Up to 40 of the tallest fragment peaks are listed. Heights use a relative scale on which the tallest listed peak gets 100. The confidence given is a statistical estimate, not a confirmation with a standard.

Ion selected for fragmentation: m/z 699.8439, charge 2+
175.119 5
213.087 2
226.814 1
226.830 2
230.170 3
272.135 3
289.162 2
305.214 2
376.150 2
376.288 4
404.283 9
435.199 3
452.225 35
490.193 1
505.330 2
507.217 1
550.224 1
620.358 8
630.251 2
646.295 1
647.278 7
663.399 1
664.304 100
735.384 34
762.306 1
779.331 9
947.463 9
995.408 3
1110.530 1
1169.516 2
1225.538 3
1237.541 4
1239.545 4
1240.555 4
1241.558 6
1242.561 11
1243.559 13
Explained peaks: y1 (175.119), DP internal (213.087), y2-NH3 (272.135), y2 (289.162), whole tag (305.214), PDY internal (376.150), a1 (376.288), b1 (404.283), y3-NH3 (435.199), y3 (452.225), PDYN internal (490.193), b2 (505.330), y4-NH3 (550.224), b3 (620.358), y5-H2O (646.295), y5-NH3 (647.278), y5 (664.304), b4 (735.384), y6-NH3 (762.306), y6 (779.331), b6 (947.463), y8 (995.408), b7 (1110.530)
Best match: (+304.21)-VTDDPDYNR, probability 0.99
Precursor error: -1.1 ppm
Explained intensity: 81%
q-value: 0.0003
From protein: Lipoprotein (Bd2427, Q6MKG6)
Location: 68-76
Protein's organism: Bdellovibrio bacteriovorus
Measured neutral mass: 1397.673 Da

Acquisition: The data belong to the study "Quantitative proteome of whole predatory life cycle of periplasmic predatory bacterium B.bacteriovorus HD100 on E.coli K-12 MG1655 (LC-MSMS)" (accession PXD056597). This sample is of Bdellovibrio bacteriovorus HD100 origin. Experimental condition: strain: HD100 and K-12 MG1655; material: cell pellet; genotype: wild type; medium: Ca/HEPES buffer. The protease used was trypsin. Instrument for these spectra: Orbitrap Fusion Lumos.